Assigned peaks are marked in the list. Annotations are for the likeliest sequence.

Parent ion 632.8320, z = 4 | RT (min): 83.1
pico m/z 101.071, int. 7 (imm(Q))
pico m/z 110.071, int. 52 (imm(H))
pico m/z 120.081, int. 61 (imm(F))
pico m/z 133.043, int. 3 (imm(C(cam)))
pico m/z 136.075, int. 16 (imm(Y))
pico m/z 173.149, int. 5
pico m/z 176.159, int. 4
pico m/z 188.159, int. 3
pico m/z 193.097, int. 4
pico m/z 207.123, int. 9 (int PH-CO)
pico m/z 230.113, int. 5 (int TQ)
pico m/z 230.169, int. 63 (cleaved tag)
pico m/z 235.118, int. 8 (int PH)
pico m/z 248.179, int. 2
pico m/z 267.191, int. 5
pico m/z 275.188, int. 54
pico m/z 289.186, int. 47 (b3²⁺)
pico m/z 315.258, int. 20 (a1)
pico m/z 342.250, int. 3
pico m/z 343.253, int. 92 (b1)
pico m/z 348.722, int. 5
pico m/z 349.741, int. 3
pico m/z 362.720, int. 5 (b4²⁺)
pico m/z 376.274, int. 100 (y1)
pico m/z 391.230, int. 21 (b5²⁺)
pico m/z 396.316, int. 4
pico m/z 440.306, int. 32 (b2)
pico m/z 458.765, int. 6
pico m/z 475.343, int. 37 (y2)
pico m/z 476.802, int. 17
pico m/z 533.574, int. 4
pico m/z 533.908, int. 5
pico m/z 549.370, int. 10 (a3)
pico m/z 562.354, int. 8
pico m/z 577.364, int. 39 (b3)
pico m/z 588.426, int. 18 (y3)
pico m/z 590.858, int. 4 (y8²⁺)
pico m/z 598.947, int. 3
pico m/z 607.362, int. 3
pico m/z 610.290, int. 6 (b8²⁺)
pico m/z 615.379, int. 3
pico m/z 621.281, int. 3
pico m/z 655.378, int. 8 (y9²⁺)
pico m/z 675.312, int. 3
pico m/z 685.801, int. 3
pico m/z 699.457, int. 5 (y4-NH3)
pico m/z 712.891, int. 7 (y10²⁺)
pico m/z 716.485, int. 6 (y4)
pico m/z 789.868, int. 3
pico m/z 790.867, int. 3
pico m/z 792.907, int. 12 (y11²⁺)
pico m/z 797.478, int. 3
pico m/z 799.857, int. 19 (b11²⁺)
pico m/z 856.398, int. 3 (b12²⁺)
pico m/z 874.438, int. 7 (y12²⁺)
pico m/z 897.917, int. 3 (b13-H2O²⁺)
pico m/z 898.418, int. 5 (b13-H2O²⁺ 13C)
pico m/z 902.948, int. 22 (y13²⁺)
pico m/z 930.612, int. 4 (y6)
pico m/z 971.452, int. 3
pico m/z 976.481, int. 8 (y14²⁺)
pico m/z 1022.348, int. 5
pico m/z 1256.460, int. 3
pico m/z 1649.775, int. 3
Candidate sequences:
1. [TMT6plex]-IPHFGYC[Carbamidomethyl]DEIDLTQLVK[TMT6plex], carrying a sodium ion in place of a proton (+21.982 Da) at an undetermined site 0.90
Species: Mus musculus

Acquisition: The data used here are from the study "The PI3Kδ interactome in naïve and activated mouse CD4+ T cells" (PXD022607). Species sampled: Mus musculus. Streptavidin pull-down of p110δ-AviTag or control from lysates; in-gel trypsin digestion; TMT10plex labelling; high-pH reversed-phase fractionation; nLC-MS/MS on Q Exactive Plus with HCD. Peptides were generated by digestion with trypsin. Spectra were recorded on Q Exactive Plus using HCD fragmentation.